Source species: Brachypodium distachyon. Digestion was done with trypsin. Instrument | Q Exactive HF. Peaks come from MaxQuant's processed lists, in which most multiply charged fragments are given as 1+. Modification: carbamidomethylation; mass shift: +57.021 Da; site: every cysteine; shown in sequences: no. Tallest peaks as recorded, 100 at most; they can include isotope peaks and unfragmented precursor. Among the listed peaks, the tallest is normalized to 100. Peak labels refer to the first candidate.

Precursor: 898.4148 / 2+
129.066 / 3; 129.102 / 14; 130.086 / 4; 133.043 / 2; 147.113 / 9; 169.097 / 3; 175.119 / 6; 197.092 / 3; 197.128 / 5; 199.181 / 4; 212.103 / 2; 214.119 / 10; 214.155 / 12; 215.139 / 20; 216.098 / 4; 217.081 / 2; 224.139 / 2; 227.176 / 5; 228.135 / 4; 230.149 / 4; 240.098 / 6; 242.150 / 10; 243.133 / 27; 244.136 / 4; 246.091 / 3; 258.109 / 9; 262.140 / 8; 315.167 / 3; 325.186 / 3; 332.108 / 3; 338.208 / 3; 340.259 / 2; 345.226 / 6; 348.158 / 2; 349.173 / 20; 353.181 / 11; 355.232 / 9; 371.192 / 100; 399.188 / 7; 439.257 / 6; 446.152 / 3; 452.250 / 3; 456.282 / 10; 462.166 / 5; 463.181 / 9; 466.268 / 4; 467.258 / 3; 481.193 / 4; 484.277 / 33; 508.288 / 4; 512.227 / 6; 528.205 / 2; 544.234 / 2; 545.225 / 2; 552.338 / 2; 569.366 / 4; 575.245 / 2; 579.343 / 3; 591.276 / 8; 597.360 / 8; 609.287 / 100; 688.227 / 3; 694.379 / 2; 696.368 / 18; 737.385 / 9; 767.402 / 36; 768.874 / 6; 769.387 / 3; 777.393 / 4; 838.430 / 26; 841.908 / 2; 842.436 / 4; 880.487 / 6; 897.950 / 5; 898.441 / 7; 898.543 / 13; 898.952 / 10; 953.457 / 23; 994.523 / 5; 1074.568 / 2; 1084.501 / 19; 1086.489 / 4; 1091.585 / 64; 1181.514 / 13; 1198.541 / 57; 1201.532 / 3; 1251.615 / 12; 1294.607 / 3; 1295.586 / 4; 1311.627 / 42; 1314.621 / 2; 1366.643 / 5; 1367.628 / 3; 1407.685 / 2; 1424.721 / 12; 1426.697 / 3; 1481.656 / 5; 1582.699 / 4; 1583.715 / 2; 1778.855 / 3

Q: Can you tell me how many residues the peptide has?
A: 16 residues in total.

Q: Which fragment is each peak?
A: 1091.585 y10, 767.402 y7, 696.368 y6, 1251.615 y11, 214.119 b2, 175.119 y1, 345.226 y3, 880.487 y8, 1366.643 y12, 1481.656 y13, 994.523 y9, 1582.699 y14, 508.288 y4, 197.092 b2-NH3, 688.227 b6-NH3, 315.167 b3, 1583.715 y14 13C, 133.043 imm. C(cam), 545.225 b5, 1074.568 y10-NH3

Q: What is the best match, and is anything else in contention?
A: VNTDDCPNIASTYGIR
Est. probability: 99%